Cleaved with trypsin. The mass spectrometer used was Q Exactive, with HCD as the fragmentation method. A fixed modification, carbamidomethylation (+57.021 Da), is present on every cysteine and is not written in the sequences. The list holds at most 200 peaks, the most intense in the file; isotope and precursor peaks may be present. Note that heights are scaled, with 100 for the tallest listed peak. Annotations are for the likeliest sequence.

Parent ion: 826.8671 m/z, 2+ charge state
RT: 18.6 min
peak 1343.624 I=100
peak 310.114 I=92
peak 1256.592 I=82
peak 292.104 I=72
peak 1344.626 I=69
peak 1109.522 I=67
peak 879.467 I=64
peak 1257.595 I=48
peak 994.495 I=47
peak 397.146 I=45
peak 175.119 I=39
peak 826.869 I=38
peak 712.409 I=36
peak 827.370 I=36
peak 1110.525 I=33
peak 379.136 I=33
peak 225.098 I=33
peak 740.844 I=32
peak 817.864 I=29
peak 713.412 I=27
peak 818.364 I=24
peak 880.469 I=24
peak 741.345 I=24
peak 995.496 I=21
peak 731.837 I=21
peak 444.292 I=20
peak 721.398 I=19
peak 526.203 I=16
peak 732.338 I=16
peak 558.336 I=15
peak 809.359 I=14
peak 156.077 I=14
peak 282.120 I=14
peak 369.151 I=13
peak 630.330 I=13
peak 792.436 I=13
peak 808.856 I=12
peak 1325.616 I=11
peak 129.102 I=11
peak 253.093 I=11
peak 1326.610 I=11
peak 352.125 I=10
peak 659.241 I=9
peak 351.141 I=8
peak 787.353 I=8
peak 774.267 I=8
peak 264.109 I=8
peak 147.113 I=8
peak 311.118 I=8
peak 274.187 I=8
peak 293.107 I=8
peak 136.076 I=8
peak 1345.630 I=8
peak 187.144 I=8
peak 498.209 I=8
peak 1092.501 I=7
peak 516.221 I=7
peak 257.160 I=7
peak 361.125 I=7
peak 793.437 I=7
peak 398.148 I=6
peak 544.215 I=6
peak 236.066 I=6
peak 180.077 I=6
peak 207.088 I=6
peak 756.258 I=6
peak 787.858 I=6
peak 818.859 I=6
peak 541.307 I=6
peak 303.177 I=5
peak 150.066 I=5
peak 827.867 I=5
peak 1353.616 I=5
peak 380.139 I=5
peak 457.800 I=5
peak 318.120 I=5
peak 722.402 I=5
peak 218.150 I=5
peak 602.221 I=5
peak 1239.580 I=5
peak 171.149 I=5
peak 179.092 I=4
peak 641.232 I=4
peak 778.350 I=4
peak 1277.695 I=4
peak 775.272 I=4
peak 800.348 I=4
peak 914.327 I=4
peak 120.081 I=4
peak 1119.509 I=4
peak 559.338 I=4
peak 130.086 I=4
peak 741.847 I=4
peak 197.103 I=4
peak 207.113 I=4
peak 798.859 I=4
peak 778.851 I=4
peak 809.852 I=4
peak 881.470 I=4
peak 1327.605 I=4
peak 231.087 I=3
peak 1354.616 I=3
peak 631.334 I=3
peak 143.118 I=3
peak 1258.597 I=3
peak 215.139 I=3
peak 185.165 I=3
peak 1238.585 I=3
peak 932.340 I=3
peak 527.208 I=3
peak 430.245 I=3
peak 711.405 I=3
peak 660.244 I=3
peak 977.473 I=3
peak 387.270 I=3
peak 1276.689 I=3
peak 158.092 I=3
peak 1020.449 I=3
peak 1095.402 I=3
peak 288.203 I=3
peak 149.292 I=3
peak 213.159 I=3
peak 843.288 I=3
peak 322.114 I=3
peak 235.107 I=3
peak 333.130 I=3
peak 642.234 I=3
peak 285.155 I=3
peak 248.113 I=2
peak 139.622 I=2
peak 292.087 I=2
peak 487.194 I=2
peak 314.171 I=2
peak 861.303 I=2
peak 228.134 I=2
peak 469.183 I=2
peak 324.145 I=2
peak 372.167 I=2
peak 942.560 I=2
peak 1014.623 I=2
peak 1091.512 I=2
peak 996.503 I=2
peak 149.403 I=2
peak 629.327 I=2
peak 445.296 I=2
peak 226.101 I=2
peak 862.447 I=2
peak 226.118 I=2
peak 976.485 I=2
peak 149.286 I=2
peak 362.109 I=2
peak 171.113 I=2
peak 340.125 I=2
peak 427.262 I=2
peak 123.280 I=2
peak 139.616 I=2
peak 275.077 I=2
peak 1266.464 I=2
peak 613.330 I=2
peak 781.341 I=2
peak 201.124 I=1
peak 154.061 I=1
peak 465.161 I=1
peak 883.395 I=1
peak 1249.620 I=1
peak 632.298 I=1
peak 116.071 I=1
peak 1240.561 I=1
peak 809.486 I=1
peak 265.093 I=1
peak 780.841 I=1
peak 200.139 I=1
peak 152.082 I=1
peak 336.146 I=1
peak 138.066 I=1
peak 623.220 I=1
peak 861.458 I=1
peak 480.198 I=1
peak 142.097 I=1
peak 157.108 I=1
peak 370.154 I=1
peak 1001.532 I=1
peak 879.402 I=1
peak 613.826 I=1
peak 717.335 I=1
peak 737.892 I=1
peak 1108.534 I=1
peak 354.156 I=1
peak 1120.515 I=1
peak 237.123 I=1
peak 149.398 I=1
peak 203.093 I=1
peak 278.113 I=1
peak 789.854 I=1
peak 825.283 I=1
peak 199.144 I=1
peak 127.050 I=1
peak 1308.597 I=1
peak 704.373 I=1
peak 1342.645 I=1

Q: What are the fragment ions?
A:
  175.119 y1 +R
  274.187 y2 +V
  387.270 y3 +L
  444.292 y4 +G
  558.336 y5 +N
  721.398 y6 +Y
  792.436 y7 +A
  879.467 y8 +S
  994.495 y9 +D
  1109.522 y10 +N[+0.9840]
  1256.592 y11 +F
  1343.624 y12 +S
  740.844 y13++ +H
  310.114 b3 +GDH
  397.146 b4 +S
  544.215 b5 +F
  659.241 b6 +N[+0.9840]
  774.267 b7 +D
  861.303 b8 +S
  932.340 b9 +A
  1095.402 b10 +Y
  1266.464 b12 +NG
  157.108 y1-H2O
  158.092 y1-NH3
  257.160 y2-NH3
  427.262 y4-NH3
  541.307 y5-NH3
  704.373 y6-NH3
  861.458 y8-H2O
  862.447 y8-NH3
  976.485 y9-H2O
  977.473 y9-NH3
  1091.512 y10-H2O
  1092.501 y10-NH3
  1238.585 y11-H2O
  1325.616 y12-H2O
  731.837 y13-H2O++
  292.104 b3-H2O
  379.136 b4-H2O
  526.203 b5-H2O
  641.232 b6-H2O
  756.258 b7-H2O
  843.288 b8-H2O
  914.327 b9-H2O
  282.120 a3
  369.151 a4
  516.221 a5
  817.864 p-H2O++
  826.869 p++
  143.118 int(GL-CO)
  171.113 int(GL)
  185.165 int(LV-CO)
  197.103 int(HS-CO)
  207.088 int(HS-H2O)
  207.113 int(SF-CO)
  213.159 int(LV)
  225.098 int(HS)
  235.107 int(SF)
  253.093 int(DH)
  278.113 int(YN)
  285.155 int(NGL)
  322.114 int(DHS-H2O)
  340.125 int(DHS)
  354.156 int(HSF-H2O)
  372.167 int(HSF)
  465.161 int(SFN[+0.9840]D)
  487.194 int(DHSF)
  120.081 imm F
  136.076 imm Y
  226.101 int(HS) isotope
  293.107 b3-H2O isotope
  311.118 b3 isotope
  370.154 a4 isotope
  380.139 b4-H2O isotope
  398.148 b4 isotope
  445.296 y4 isotope
  527.208 b5-H2O isotope
  559.338 y5 isotope
  642.234 b6-H2O isotope
  660.244 b6 isotope
  722.402 y6 isotope
  732.338 y13-H2O++ isotope
  741.345 y13++ isotope
  741.847 y13++ 2nd isotope
  775.272 b7 isotope
  793.437 y7 isotope
  818.364 p-H2O++ isotope
  818.859 p-H2O++ 2nd isotope
  827.370 p++ isotope
  827.867 p++ 2nd isotope
  880.469 y8 isotope
  881.470 y8 2nd isotope
  995.496 y9 isotope
  996.503 y9 2nd isotope
  1110.525 y10 isotope
  1239.580 y11-H2O isotope
  1257.595 y11 isotope
  1258.597 y11 2nd isotope
  1326.610 y12-H2O isotope
  1327.605 y12-H2O 2nd isotope
  1344.626 y12 isotope
  1345.630 y12 2nd isotope

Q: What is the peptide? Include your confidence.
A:
#1 GDHSFN[+0.9840]DSAYNGLVR	0.99

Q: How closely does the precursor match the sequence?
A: Error -1.8 ppm vs. calculated m/z 826.8686.

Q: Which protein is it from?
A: Basic membrane protein family protein (COPRO5265_0859, B5Y8V0, Coprothermobacter proteolyticus), residues 47 to 61.

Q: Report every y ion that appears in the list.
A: y1, y2, y3, y4, y5, y6, y7, y8, y9, y10, y11, y12 and y13.